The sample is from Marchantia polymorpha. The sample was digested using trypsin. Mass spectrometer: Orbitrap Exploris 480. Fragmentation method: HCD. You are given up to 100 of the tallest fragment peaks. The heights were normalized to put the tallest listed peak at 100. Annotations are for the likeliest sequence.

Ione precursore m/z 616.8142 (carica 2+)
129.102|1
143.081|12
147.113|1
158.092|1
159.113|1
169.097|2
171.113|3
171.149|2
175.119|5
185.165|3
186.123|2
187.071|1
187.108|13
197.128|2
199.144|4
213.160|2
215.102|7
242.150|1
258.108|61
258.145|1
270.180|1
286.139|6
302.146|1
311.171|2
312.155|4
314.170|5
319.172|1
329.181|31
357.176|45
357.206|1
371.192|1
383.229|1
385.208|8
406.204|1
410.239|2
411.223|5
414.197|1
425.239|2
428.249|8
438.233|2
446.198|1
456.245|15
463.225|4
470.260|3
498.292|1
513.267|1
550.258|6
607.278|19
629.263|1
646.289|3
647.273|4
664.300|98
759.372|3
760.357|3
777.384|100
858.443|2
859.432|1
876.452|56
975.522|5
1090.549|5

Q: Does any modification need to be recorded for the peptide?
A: No, nothing to report.

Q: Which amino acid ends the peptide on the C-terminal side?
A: R, arginine.

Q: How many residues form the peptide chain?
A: Residue count: 14.

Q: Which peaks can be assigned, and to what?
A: y_1 (175.119), y_3 (319.172), y_4 (406.204), y_5 (463.225), y_6 (550.258), y_7 (607.278), y_8 (664.300), y_9 (777.384), y_10 (876.452), y_11 (975.522), y_12 (1090.549), b_2 (143.081), b_3 (258.108), b_4 (357.176), b_5 (456.245), y_1-NH3 (158.092), y_3-NH3 (302.146), y_5-NH3 (446.198), y_8-H2O (646.289), y_8-NH3 (647.273), y_9-H2O (759.372), y_9-NH3 (760.357), y_10-H2O (858.443), y_10-NH3 (859.432), b_5-H2O (438.233), a_4 (329.181), a_5 (428.249), IG internal (171.113), VV-CO internal (171.149), VI-CO internal (185.165), AD internal (187.071), DV-CO internal (187.108), VV internal (199.144), VI internal (213.160), DV internal (215.102), VIG internal (270.180), ADV internal (286.139), DVV internal (314.170), ADVV internal (385.208)

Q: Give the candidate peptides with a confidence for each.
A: AADVVIGGSGSGSR
Estimated confidence: 99%
Runners-up: n/a

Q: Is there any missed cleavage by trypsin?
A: None.

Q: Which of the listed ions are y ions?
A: y1, y3, y4, y5, y6, y7, y8, y9, y10, y11 and y12.